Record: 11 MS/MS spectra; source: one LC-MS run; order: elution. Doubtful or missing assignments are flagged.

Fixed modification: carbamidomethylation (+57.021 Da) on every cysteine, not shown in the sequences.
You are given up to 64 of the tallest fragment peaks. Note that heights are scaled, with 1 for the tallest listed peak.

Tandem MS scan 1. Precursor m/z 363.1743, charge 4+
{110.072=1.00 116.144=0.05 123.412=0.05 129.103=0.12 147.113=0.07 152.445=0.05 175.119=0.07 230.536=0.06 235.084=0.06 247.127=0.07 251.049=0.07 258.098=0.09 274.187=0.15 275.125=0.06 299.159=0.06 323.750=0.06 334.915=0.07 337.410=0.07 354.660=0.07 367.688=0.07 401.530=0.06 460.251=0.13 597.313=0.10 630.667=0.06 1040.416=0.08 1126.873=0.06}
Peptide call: NHETPHHHGEVR
Match confidence: 90%
Bonds covered: 5 of 11; Observed mass: 1448.668 Da; Order taken from the database: N1-H6, G9-E10
What each peak is: imm. H (110.072) | y1 (175.119) | b2-17 (235.084) | y2 (274.187) | internal-HH (275.125) | y5^2 (299.159) | y6^2 (367.688) | y4 (460.251) | y5 (597.313)

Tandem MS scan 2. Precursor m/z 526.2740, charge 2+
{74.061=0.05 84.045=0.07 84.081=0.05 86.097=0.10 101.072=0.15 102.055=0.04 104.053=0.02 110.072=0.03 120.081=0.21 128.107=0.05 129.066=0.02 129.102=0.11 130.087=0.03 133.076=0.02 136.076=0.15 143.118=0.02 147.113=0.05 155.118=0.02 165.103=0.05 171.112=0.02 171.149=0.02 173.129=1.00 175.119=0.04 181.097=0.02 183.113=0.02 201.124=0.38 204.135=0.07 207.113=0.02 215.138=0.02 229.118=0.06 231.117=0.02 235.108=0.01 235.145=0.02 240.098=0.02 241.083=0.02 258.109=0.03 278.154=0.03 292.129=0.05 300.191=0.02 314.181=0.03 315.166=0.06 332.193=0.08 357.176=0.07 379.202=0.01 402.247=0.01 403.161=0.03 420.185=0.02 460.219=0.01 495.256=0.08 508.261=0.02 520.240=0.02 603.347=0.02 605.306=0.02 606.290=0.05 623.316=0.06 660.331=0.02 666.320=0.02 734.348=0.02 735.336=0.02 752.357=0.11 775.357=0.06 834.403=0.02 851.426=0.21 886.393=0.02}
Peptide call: TVVEQYQGK
Match confidence: 99%
Bonds covered: 7 of 8; Observed mass: 1050.533 Da; Order taken from the database: T1-V2
What each peak is: a1 (74.061) | imm. E-18 (84.045) | imm. K-17 (84.081) | imm. Q (101.072) | imm. E (102.055) | y1-18 (129.102) | y1-17 (130.087) | imm. Y (136.076) | y1 (147.113) | a2 (173.129) | b2-18 (183.113) | b2 (201.124) | y2 (204.135) | internal-VE (229.118) | internal-EQ-18 (240.098) | internal-EQ (258.109) | internal-QY (292.129) | b3 (300.191) | y3-18 (314.181) | y3-17 (315.166) | y3 (332.193) | internal-VEQ (357.176) | y4 (495.256) | internal-VEQY (520.240) | y5-17 (606.290) | y5 (623.316) | y6-18 (734.348) | y6-17 (735.336) | y6 (752.357) | y7-17 (834.403) | y7 (851.426)

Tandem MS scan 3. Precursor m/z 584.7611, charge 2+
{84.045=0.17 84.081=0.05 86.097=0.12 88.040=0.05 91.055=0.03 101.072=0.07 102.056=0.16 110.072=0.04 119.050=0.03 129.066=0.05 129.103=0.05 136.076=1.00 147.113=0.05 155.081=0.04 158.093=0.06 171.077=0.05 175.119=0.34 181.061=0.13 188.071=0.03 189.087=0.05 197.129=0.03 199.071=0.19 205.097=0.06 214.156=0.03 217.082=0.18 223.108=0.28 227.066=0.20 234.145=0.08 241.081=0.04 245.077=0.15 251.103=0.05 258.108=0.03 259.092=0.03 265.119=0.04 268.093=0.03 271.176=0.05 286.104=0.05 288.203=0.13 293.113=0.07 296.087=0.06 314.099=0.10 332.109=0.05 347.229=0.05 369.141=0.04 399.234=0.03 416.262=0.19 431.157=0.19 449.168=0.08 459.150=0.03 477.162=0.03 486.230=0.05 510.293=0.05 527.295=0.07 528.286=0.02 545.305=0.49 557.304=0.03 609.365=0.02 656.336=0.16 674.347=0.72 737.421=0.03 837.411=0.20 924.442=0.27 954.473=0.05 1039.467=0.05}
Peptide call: EDSYEEQIR
Match confidence: 99%
Bonds covered: 8 of 8; Observed mass: 1167.508 Da; Order taken from the database: none
What each peak is: imm. E-18 (84.045) | imm. L/I (86.097) | imm. D (88.040) | imm. Q (101.072) | a1 (102.056) | imm. Y (136.076) | y1-17 (158.093) | y1 (175.119) | a2 (217.082) | internal-SY-28 (223.108) | b2-18 (227.066) | internal-EE-18 (241.081) | b2 (245.077) | internal-SY (251.103) | internal-EQ (258.108) | internal-EE (259.092) | internal-YE-28 (265.119) | y2-17 (271.176) | y2 (288.203) | internal-YE (293.113) | b3-18 (314.099) | b3 (332.109) | y3-17 (399.234) | y3 (416.262) | b4-18 (477.162) | y4-18 (527.295) | y4 (545.305) | y5-18 (656.336) | y5 (674.347) | y6 (837.411) | y7 (924.442) | y8 (1039.467)

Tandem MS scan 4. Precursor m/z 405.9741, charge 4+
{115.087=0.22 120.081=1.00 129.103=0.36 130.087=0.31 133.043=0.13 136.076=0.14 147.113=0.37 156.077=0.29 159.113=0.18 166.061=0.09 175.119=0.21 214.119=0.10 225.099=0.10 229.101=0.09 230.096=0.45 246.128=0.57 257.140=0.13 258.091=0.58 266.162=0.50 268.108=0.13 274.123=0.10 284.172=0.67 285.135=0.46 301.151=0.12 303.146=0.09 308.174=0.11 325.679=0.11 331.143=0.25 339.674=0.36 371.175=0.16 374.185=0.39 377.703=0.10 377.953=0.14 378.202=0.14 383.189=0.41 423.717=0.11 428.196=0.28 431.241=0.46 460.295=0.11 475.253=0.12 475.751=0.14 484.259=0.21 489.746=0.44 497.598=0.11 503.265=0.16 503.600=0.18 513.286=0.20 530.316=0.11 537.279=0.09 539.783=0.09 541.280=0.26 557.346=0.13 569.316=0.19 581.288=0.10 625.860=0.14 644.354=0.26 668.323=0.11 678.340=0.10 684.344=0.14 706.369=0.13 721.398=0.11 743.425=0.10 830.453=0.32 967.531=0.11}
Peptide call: IPCIGLHSVNVFHK
Match confidence: 99%
Bonds covered: 11 of 13; Observed mass: 1619.867 Da; Order taken from the database: P2-C3, L6-H7
What each peak is: imm. F (120.081) | y1-18 (129.103) | y1-17 (130.087) | imm. C(cam) (133.043) | y1 (147.113) | y2-18 (266.162) | y2 (284.172) | internal-SVN (301.151) | internal-GLH (308.174) | internal-CIG (331.143) | b3 (371.175) | y13^4 (377.703) | y13^4+i (377.953) | y13^4+2i (378.202) | internal-PCIG (428.196) | y3 (431.241) | y8-18^2 (475.253) | y8-17^2 (475.751) | b4 (484.259) | y13^3 (503.265) | y13^3+i (503.600) | y4-17 (513.286) | y4 (530.316) | b10-18^2 (537.279) | b5 (541.280) | y10^2 (569.316) | y11^2 (625.860) | y5 (644.354) | internal-PCIGLH (678.340) | y6 (743.425) | y7 (830.453)

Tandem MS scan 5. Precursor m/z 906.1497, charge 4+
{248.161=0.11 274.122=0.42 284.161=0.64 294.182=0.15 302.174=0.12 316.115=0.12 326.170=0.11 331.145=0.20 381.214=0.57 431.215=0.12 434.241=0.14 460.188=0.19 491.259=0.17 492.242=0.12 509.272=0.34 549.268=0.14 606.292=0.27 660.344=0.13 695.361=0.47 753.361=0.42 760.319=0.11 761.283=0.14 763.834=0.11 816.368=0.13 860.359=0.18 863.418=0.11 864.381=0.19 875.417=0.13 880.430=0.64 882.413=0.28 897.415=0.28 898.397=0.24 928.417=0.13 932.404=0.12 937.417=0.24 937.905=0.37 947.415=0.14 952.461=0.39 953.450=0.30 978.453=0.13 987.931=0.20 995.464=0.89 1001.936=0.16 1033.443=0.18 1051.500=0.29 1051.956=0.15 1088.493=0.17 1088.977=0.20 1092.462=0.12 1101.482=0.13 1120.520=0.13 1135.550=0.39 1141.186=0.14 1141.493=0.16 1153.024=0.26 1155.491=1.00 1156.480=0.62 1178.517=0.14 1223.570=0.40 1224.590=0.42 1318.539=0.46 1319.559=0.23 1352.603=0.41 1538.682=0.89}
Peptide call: TTVESGSGGEELWHHPDIENQYCDGQWQSFK
Match confidence: 90%
Bonds covered: 11 of 30; Observed mass: 3620.570 Da; Order taken from the database: T1-V3, S5-N20, G25-Q26, F30-K31
What each peak is: b3-18 (284.161) | y2 (294.182) | b3 (302.174) | internal-GEE (316.115) | internal-PDI (326.170) | y3 (381.214) | b4 (431.215) | y4-18 (491.259) | y4-17 (492.242) | y4 (509.272) | y5 (695.361) | y7-17 (863.418) | y7 (880.430) | y8 (995.464) | b20^2 (1088.493) | y9 (1155.491) | y10 (1318.539)

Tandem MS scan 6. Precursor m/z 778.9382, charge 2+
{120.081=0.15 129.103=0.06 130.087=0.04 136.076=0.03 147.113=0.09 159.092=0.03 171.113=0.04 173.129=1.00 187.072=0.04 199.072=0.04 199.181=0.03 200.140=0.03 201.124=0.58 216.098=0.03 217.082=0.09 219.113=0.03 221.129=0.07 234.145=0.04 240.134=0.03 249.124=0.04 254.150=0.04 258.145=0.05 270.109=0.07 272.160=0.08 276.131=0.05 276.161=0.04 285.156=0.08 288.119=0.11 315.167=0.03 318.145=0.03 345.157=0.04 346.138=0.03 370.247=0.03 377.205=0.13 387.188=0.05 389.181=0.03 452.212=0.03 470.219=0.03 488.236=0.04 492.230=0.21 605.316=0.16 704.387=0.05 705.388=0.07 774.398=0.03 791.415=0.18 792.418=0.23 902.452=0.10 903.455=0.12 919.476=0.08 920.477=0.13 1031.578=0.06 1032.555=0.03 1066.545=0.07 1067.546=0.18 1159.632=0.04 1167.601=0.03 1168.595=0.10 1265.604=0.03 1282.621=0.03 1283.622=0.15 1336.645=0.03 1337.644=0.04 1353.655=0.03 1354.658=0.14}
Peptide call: VANIQSQLENLISK
Match confidence: 90%
Bonds covered: 6 of 13; Observed mass: 1555.862 Da; Order taken from the database: V1-A2, S6-I12
What each peak is: y1-18 (129.103) | y1-17 (130.087) | y1 (147.113) | b2 (171.113) | y2 (234.145) | b3 (285.156) | y9 (1031.578) | y10 (1159.632)

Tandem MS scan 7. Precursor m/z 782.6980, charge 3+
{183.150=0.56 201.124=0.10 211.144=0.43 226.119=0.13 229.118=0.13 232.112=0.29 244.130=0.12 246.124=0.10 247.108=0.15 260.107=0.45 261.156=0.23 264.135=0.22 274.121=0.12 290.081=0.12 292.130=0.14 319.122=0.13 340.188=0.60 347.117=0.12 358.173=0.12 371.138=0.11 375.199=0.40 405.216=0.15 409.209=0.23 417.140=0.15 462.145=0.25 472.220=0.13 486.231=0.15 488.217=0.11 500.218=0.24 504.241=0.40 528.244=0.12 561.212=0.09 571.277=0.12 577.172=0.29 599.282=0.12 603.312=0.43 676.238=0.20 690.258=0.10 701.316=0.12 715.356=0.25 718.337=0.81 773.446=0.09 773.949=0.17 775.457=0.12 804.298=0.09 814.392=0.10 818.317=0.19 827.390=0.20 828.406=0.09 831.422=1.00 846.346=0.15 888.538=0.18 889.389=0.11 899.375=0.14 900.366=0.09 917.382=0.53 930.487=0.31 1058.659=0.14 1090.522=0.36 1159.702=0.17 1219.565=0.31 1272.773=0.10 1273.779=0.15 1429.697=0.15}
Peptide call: VCWDDIGAPLECVLDVENNK
Match confidence: 99%
Bonds covered: 14 of 19; Observed mass: 2345.072 Da; Order taken from the database: V1-C2, W3-D4, I6-G7, P9-L10, N19-K20
What each peak is: internal-PL-28 (183.150) | internal-DI-28 (201.124) | internal-PL (211.144) | internal-GAP (226.119) | internal-DI (229.118) | a2 (232.112) | y2-17 (244.130) | b2 (260.107) | y2 (261.156) | internal-EC (290.081) | internal-CW-28 (319.122) | internal-PLE (340.188) | internal-CW (347.117) | y3-17 (358.173) | y3 (375.199) | internal-WDD (417.140) | internal-CWD (462.145) | y4-18 (486.231) | internal-CVLD (488.217) | internal-PLEC (500.218) | y4 (504.241) | b4 (561.212) | internal-CWDD (577.172) | internal-PLECV (599.282) | y5 (603.312) | b5 (676.238) | y6-17 (701.316) | y12^2 (715.356) | y6 (718.337) | y7-17 (814.392) | y7 (831.422) | b7 (846.346) | a8 (889.389) | b8-18 (899.375) | b8 (917.382) | y8 (930.487) | y9 (1090.522) | y10 (1219.565) | y12 (1429.697)

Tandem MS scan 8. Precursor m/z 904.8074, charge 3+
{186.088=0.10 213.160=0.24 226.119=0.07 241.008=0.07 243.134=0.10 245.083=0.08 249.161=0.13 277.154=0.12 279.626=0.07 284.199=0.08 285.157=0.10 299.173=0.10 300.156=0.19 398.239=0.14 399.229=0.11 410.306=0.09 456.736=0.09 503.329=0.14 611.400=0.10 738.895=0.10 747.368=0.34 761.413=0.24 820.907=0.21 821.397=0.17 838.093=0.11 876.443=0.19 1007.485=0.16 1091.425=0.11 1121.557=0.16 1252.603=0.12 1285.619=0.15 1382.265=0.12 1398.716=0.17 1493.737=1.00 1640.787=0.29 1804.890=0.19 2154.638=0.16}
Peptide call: VLGELGQVLYFPFELMDEESIRK
Match confidence: 90%
Bonds covered: 8 of 22; Observed mass: 2711.400 Da; Order taken from the database: V1-L2, G3-E4, L5-Y10, P12-L15, S20-K23
What each peak is: internal-GQ (186.088) | b2 (213.160) | internal-EL (243.134) | internal-LY-28 (249.161) | internal-LY (277.154) | internal-GQV (285.157) | internal-LGQ (299.173) | internal-LGE (300.156) | internal-LGQV (398.239) | b4 (399.229) | y4 (503.329) | y12^2 (747.368) | y6 (761.413) | y13^2 (820.907) | y7 (876.443) | y8 (1007.485) | y12 (1493.737) | y13 (1640.787)

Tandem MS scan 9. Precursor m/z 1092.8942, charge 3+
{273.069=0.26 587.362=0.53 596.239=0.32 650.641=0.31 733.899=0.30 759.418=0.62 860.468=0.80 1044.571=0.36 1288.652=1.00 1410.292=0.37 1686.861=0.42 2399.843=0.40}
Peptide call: LDATEQSLLDNSLLSTSTVDEAITGDWLIR
Match confidence: 60%
Observed mass: 3275.661 Da
What each peak is: y4 (587.362) | y6 (759.418) | y7 (860.468) | y9 (1044.571) | y11 (1288.652)

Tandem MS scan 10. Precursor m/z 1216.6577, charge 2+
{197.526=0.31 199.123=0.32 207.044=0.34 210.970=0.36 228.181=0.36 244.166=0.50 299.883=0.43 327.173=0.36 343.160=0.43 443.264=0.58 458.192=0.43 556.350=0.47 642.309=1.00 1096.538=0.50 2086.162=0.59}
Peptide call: NDIDALIEQLQQPLDAVLAQPK
Match confidence: 90%
Bonds covered: 6 of 21; Observed mass: 2431.301 Da; Order taken from the database: N1-I3, A5-L6, I7-V17, A19-Q20, P21-K22
What each peak is: y2 (244.166) | b3 (343.160) | y4 (443.264) | b4 (458.192) | y5 (556.350) | b6 (642.309)

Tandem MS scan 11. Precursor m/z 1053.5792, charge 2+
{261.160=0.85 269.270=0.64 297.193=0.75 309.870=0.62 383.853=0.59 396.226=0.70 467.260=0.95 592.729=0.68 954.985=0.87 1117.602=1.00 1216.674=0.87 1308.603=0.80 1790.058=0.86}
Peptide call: FLYPAGVAAVAESVELIATGK
Match confidence: 60%
Observed mass: 2105.144 Da
What each peak is: b2 (261.160) | a3 (396.226) | internal-PAGVAA (467.260) | y11 (1117.602) | y12 (1216.674)

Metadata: Proteolysis: trypsin. Fragmentation technique: HCD.